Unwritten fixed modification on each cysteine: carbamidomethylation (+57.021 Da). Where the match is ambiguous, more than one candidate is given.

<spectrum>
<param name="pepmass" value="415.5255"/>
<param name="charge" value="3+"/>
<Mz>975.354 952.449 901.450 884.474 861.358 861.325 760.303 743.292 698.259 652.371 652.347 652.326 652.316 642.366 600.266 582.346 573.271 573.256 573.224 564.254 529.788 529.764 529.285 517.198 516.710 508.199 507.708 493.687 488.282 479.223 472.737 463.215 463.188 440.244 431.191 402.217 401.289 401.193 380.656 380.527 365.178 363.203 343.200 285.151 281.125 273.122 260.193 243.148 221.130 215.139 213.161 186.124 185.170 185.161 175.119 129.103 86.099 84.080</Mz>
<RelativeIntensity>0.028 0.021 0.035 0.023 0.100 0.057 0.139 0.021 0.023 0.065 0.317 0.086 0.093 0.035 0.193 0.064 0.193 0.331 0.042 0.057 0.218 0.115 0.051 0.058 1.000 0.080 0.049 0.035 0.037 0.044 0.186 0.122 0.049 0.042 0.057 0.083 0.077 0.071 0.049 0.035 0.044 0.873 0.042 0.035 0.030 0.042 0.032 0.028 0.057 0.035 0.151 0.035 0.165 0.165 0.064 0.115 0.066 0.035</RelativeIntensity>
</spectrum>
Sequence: VLGNTCHQCR
Posterior probability: 99%
Also possible: none in contention
Modified residues: only the fixed ones; Formula: C48H81N19O16S2; Calculated monoisotopic mass: 1243.5550 Da; Bond coverage: 7 of 9; From protein: Cell division cycle-associated 7-like protein (CDCA7L, Q96GN5); Protein positions: 348-357; Observed mass: 1243.555 Da
Explained peaks:
175.119: y1+
463.215: y3+
600.266: y4+
760.303: y5+
380.656: y5++
861.358: y6+
516.710: y8++
573.256: y9++
213.161: b2+
507.708: y8-H2O++
508.199: y8-NH3++
564.254: y9-H2O++
185.170: a2+
273.122: int GNT
86.099: imm L/I

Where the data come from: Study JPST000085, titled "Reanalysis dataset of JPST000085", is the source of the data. Material from Homo sapiens was analysed. Recorded for this sample: strain: 585A1 induced pluripotent stem cell line; material: cells. enzyme=trypsin. Data acquired on TripleTOF 5600.